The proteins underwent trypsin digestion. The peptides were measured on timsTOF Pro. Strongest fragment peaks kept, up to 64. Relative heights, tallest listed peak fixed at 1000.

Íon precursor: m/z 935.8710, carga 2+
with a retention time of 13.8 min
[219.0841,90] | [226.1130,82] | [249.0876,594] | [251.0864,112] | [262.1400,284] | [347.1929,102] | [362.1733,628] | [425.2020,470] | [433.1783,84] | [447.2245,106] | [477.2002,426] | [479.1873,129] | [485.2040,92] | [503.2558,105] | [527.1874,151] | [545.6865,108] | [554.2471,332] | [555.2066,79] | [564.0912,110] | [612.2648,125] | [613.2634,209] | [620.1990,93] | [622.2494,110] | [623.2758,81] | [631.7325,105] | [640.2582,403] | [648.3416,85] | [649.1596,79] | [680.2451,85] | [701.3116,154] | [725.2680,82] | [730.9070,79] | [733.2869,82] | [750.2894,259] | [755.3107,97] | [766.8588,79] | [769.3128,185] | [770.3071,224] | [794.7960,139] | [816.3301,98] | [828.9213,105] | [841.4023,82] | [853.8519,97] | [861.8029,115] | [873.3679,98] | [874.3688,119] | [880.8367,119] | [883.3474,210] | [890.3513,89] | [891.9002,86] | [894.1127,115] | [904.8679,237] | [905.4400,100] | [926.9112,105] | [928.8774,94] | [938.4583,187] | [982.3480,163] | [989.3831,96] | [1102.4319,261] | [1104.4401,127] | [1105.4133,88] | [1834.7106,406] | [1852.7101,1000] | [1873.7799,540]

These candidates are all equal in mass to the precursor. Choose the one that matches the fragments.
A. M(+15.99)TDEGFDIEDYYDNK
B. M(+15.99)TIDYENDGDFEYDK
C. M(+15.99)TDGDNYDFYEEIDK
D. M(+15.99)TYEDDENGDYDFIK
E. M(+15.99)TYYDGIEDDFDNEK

The answer is B. Matched b and y fragment ions: 1 for A, 13 for B, 2 for C, 1 for D and 3 for E.

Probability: 99%
Peak identities: 249.0876: b2, 262.1400: y2, 362.1733: b3, 425.2020: y3, 477.2002: b4, 554.2471: y4, 555.2066: int DFEY, 612.2648: a5, 622.2494: b5-18, 640.2582: b5, 701.3116: y5, 769.3128: b6, 816.3301: y6, 853.8519: y14-17^2+, 873.3679: y7, 883.3474: b7, 1102.4319: y9